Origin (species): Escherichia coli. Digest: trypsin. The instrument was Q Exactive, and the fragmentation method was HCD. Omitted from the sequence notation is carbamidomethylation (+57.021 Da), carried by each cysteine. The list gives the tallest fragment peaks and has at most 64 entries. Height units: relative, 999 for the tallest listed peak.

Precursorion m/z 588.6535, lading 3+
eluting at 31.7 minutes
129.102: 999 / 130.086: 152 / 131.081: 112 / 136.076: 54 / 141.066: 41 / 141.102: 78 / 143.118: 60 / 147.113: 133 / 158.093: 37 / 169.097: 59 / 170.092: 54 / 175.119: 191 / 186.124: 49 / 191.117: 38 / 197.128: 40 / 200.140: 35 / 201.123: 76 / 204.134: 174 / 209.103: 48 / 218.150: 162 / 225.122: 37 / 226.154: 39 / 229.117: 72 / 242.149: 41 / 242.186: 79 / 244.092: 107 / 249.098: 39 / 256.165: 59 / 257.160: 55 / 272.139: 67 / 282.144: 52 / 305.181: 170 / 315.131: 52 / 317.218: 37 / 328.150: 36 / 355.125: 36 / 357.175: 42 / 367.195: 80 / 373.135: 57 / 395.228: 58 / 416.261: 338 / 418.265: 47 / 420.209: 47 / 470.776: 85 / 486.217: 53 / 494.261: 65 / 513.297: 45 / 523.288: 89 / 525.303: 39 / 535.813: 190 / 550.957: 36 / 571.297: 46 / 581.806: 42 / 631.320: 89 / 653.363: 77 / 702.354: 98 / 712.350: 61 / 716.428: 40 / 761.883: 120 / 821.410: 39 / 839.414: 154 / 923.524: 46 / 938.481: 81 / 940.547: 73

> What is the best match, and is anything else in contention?
IKVEDQLVHAHFEAK
Posterior probability: 0.99

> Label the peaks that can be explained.
147.113 → y(1)
218.150 → y(2)
494.261 → y(4)
631.320 → y(5)
702.354 → y(6)
839.414 → y(7)
420.209 → y(7)^2+
938.481 → y(8)
712.350 → y(12)^2+
761.883 → y(13)^2+
550.957 → y(14)^3+
242.186 → b(2)
129.102 → y(1)-H2O
130.086 → y(1)-NH3
200.140 → y(2)-H2O
201.123 → y(2)-NH3
821.410 → y(7)-H2O
581.806 → y(10)-NH3^2+
523.288 → b(9)-NH3^2+
355.125 → int EDQ-H2O
357.175 → int DQL
373.135 → int EDQ
486.217 → int EDQL